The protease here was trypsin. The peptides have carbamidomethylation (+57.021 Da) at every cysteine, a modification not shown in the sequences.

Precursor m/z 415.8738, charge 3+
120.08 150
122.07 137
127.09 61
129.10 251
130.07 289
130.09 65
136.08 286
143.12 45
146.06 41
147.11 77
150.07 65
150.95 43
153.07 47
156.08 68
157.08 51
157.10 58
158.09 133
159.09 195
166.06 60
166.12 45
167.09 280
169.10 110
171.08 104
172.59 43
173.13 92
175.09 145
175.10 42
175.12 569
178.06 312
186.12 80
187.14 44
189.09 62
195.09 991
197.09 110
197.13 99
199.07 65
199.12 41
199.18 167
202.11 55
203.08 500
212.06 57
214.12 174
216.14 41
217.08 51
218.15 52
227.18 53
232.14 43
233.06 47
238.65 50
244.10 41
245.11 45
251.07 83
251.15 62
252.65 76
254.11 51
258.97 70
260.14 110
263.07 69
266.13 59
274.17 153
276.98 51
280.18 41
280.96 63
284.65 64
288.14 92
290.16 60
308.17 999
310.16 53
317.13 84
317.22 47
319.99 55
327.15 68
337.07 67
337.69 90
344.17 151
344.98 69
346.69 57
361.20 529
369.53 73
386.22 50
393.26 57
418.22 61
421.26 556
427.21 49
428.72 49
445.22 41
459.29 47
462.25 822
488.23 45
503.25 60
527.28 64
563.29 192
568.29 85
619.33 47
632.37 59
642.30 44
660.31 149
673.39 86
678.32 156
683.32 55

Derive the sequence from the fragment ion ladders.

The precursor ion (m/z 415.8738, charge 3+) has a neutral mass of 1244.600 Da.

y ladder as read from the C-terminus, with water plus a proton (19.018) as the base:
y1 175.12: +156.10 = R
y2 361.20: +186.08 = W
y3 462.25: +101.05 = T
y4 563.29: +101.04 = T
y5 678.32: +115.03 = D
Between the last y ion and the whole peptide (MH+): 567.29 = a stretch that the mass alone does not identify

b ions: N-terminus first, starting mass one proton (1.007):
b2 195.09: +194.08 = a gap that fits G + H (order open)
b3 308.17: +113.08 = L/I
b4 421.26: +113.09 = L/I
b5 568.29: +147.03 = M(+15.99)
b6 683.32: +115.03 = D

The steps fix {194.08}LLM(ox)DTTWR, where a mass stands for residues that they leave open. Leu and Ile weigh the same, so both are written L.

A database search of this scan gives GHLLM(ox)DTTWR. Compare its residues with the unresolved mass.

GH weighs 194.080, for the gap of 194.08.
Calculated mass 1244.597 Da; observed 1244.600 Da.

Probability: 99%
Fragment assignments: 158.09 (y(1)-17); 159.09 (imm W); 167.09 (a(2)); 172.59 (y(2)-17^2+); 175.12 (y(1)); 189.09 (int. DT-28); 195.09 (b(2)); 199.07 (int. DT-18); 199.18 (int. LL-28); 217.08 (int. DT); 227.18 (int. LL); 251.15 (int. HL); 260.14 (int. TW-28); 263.07 (int. M(ox)D); 280.18 (a(3)); 284.65 (b(5)^2+); 288.14 (int. TW); 290.16 (b(3)-18); 308.17 (b(3)); 344.17 (y(2)-17); 361.20 (y(2)); 393.26 (a(4)); 421.26 (b(4)); 445.22 (y(3)-17); 462.25 (y(3)); 563.29 (y(4)); 568.29 (b(5)); 619.33 (b(6)-64); 660.31 (y(5)-18); 678.32 (y(5)); 683.32 (b(6))